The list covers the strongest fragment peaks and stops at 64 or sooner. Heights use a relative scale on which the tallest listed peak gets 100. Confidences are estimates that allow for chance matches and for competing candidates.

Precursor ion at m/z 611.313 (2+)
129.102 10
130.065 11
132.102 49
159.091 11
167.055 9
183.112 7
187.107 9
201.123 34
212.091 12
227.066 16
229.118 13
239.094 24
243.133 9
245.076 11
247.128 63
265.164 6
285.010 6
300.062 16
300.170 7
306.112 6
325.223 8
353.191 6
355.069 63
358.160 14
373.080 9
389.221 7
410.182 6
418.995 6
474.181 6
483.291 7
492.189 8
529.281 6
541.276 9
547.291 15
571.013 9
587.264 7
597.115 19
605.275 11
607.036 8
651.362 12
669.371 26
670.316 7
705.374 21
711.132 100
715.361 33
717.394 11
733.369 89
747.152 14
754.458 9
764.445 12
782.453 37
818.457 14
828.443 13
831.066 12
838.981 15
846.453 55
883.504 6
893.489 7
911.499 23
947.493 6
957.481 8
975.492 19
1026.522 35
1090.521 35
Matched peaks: 132.102 y_1 +L, 247.128 y_2 +D, 389.221 b_3 +KLM(+15.99), 547.291 b_5 +GT, 733.369 b_6 +W, 846.453 b_7 +L, 975.492 b_8 +E, 1090.521 b_9 +D, 229.118 y_2-H2O, 358.160 y_3-H2O, 325.223 b_3-CH4SO, 483.291 b_5-CH4SO, 529.281 b_5-H2O, 669.371 b_6-CH4SO, 715.361 b_6-H2O, 782.453 b_7-CH4SO, 828.443 b_7-H2O, 911.499 b_8-CH4SO, 957.481 b_8-H2O, 1026.522 b_9-CH4SO, 705.374 a_6, 818.457 a_7, 947.493 a_8, 306.112 int M(+15.99)GT, 492.189 int M(+15.99)GTW, 159.091 W immonium
Best candidate: KLM(+15.99)GTWLEDL (confidence 0.99)
Chemical formula: C55H88N12O17S | Theoretical neutral mass: 1220.6111 Da | Matched intensity: 53% | Source protein: Treslin (TICRR, Q7Z2Z1) | Precursor neutral mass: 1220.611 Da | Order not fixed by the main ion series: K1-M3, G4-T5

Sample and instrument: Sample source (organism): Homo sapiens. Recorded for this sample: run type: fraction series; strain: SK-N-MC expressing HLA-A*02:01; material: cells; health: Ewing sarcoma; treatment: untreated; extract: HLA class I peptides (bb7.2 immunoprecipitation); fraction: 9. Digestion enzyme: none used. What were the spectra measured on? Orbitrap Fusion.